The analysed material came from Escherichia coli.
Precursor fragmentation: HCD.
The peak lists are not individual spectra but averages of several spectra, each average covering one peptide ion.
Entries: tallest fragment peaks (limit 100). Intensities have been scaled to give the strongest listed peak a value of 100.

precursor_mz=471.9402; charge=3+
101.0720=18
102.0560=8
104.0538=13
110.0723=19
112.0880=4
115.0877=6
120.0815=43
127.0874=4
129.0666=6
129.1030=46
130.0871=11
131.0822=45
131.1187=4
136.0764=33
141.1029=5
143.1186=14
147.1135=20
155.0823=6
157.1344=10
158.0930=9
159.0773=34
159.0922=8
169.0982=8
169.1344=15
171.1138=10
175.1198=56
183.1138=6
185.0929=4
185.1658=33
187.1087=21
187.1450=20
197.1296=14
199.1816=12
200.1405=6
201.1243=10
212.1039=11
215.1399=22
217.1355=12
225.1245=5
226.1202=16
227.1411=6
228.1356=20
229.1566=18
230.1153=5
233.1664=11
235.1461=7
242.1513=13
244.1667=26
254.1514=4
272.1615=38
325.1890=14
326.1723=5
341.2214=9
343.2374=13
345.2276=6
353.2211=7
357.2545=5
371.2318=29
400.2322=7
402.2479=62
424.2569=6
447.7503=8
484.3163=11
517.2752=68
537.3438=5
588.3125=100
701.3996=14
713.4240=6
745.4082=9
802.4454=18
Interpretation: SALVIQTLAN(+0.98)GAVR
ID confidence: very strong, 99%
Modified residues: deamidation on N10
Chemical formula: C61H108N18O20
Theoretical neutral mass: 1412.7987 Da
Backbone bonds with an ion: 11 of 13
Protein: Tol-Pal system protein TolB (tolB, P0A855)
Residues: 224-237
Order not fixed by the main ion series: S1-A2, A12-V13
Peaks accounted for: imm(Q) 101.0720 | imm(R-NH3) 112.0880 | int. GA 129.0666 | a2 131.0822 | int. AV-CO 143.1186 | y1-NH3 158.0930 | b2 159.0773 | int. AV 171.1138 | y1 175.1198 | int. TL-CO 187.1450 | int. TL-H2O 197.1296 | int. QT-H2O 212.1039 | int. TL 215.1399 | int. GAV 228.1356 | int. QT 230.1153 | int. IQ 242.1513 | a3 244.1667 | b3-H2O 254.1514 | b3 272.1615 | int. VIQ 341.2214 | a4 343.2374 | y3 345.2276 | b4-H2O 353.2211 | b4 371.2318 | y4 402.2479 | b5 484.3163 | y5 517.2752 | y6 588.3125 | y7 701.3996 | b7 713.4240 | y8 802.4454